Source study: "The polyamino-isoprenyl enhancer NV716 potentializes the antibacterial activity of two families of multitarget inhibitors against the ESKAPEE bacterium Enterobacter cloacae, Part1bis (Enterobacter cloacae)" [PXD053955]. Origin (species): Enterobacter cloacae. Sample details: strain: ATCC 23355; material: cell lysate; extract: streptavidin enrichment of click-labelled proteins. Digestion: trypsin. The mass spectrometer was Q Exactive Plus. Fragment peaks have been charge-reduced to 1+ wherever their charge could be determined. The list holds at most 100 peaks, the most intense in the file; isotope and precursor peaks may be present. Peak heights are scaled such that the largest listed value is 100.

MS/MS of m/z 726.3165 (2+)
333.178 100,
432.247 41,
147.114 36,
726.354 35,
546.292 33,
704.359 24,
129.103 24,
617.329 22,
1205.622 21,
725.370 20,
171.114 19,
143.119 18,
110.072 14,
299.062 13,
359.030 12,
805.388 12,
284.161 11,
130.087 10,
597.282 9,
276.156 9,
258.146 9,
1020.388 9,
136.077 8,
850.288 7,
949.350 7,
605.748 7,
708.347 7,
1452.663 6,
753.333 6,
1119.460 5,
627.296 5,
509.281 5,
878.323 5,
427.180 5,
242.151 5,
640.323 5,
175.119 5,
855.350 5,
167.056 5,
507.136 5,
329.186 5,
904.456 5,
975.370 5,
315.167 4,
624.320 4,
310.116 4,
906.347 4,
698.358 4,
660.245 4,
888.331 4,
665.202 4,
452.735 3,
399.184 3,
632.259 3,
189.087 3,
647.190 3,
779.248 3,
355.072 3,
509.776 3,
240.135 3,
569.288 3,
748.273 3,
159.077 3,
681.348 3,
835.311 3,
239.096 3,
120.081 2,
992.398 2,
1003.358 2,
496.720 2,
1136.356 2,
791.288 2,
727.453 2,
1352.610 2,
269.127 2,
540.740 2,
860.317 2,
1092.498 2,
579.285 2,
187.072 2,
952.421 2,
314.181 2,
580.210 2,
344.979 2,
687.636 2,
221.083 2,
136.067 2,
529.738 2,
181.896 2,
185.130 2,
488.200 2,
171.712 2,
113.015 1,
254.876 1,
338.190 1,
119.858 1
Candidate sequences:
#1 GIASMHC[+47.9847]SANVGEK [90%]
Calculated monoisotopic mass: 1450.6181 Da; Intensity explained: 60%; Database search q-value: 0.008
Marked peaks: {"110.072": "imm. H", "129.103": "y1-H2O", "130.087": "y1-NH3", "143.119": "a2", "147.114": "y1", "159.077": "internal AS", "171.114": "b2", "185.130": "internal IA", "187.072": "internal GE", "242.151": "b3", "258.146": "y2-H2O", "276.156": "y2", "315.167": "y3-H2O", "329.186": "b4", "333.178": "y3", "427.180": "internal ASMH", "432.247": "y4", "488.200": "y9-NH3^2", "507.136": "internal SMHC[+47.9847]", "546.292": "y5", "569.288": "a6", "597.282": "b6", "605.748": "y11^2", "617.329": "y6", "632.259": "y12-H2O^2", "704.359": "y7", "748.273": "b7", "835.311": "b8", "855.350": "y8", "888.331": "b9-H2O", "906.347": "b9", "992.398": "a10", "1003.358": "b10-NH3", "1020.388": "b10", "1119.460": "b11"}